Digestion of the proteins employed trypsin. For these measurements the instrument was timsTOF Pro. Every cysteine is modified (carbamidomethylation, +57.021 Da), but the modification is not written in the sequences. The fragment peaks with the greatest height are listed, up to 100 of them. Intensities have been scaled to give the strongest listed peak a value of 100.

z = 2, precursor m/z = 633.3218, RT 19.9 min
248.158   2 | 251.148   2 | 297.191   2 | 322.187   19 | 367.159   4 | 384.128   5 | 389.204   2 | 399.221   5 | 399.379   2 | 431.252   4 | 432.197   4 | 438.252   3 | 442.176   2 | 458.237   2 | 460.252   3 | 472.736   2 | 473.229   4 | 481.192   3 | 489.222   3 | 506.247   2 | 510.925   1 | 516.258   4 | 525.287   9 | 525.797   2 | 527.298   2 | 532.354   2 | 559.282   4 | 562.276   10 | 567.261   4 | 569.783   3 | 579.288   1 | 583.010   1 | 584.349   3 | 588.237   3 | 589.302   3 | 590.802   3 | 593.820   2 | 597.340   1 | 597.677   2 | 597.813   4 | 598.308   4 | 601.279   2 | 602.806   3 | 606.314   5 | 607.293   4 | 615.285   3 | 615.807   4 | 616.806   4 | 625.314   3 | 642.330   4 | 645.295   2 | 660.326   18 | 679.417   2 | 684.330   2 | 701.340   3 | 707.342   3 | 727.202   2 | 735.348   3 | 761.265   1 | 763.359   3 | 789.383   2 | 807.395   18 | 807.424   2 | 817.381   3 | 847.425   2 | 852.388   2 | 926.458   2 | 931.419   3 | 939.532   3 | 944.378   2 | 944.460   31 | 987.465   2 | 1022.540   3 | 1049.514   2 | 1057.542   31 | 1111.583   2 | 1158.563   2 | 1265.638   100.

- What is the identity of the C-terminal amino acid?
  Glutamate (E)

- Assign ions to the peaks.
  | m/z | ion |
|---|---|
| 458.237 | y4 |
| 559.282 | y5 +T |
| 660.326 | y6 +T |
| 807.395 | y7 +F |
| 944.460 | y8 +H |
| 472.736 | y8++ |
| 1057.542 | y9 +L |
| 597.813 | y10++ +H |
| 322.187 | b3 +AHL |
| 606.314 | b5 +HF |
| 789.383 | y7-H2O |
| 926.458 | y8-H2O |
| 847.425 | b8-H2O |
| 1265.638 | p |

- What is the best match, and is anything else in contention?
  AHLHFTTGRPE
Confidence: 99%
Other contenders: n/a

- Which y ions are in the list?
  y4, y5, y6, y7, y8, y9 and y10.

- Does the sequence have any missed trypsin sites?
  No missed cleavages.

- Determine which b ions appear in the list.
  b3 and b5.